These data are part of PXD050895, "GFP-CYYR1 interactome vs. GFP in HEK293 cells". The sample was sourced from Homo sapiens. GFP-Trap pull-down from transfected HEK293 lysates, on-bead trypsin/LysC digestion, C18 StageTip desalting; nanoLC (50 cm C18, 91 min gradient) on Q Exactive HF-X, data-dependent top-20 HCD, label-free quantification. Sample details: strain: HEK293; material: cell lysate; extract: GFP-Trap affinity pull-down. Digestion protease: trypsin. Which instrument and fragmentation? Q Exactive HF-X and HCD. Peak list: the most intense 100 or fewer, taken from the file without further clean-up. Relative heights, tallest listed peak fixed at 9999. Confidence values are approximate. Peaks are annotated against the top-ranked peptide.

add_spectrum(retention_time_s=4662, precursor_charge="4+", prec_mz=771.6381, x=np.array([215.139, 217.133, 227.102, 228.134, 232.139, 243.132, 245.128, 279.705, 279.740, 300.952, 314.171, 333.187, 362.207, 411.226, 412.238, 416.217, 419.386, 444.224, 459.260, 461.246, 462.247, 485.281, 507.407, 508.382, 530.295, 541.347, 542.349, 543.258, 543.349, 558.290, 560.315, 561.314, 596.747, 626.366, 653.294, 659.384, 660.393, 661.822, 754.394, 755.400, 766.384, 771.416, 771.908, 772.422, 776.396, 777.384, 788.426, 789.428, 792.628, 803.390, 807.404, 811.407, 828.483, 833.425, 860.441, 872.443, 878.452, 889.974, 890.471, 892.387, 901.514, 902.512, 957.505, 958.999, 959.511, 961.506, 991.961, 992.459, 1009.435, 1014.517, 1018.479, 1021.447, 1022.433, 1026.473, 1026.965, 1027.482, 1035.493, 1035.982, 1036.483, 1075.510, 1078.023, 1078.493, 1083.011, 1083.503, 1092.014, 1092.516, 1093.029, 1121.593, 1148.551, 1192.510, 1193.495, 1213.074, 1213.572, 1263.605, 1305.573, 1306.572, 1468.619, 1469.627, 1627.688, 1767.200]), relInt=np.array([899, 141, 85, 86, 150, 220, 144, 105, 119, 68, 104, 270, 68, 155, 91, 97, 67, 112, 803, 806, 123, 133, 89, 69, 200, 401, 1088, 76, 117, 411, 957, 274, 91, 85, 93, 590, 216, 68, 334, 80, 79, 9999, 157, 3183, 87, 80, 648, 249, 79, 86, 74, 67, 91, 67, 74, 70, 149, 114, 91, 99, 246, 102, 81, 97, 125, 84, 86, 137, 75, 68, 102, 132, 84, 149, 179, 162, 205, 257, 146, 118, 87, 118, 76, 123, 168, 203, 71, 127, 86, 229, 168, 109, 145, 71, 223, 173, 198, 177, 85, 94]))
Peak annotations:
* 232.139 = y2
* 333.187 = y3
* 444.224 = y4-NH3
* 461.246 = y4
* 462.247 = y4 isotope
* 543.258 = b4
* 560.315 = y5
* 561.314 = y5 isotope
* 596.747 = b10++
* 653.294 = b11++
* 659.384 = y6
* 660.393 = y6 isotope
* 788.426 = y7
* 789.428 = y7 isotope
* 889.974 = y16++
* 890.471 = y16++ isotope
* 892.387 = b7
* 901.514 = y8
* 902.512 = y8 isotope
* 991.961 = b17++
* 992.459 = b17++ isotope
* 1021.447 = b8
* 1026.473 = b18-H2O++
* 1035.493 = b18++
* 1083.011 = b19-H2O++
* 1083.503 = b19-NH3++
* 1092.014 = b19++
* 1092.516 = b19++ isotope
* 1148.551 = b20++
* 1192.510 = b10
* 1213.074 = b21++
* 1213.572 = b21++ isotope
* 1305.573 = b11
* 1306.572 = b11 isotope
* 1468.619 = b12
* 1469.627 = b12 isotope
Interpretation: YLEHGEYEGNLYGTKIDSILEVVQTGR
Probability correct: 99%
PTMs: none
Precursor error: -0.5 ppm
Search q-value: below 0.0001
Source protein: Protein PALS2 (PALS2, Q9NZW5)
Protein's organism: Homo sapiens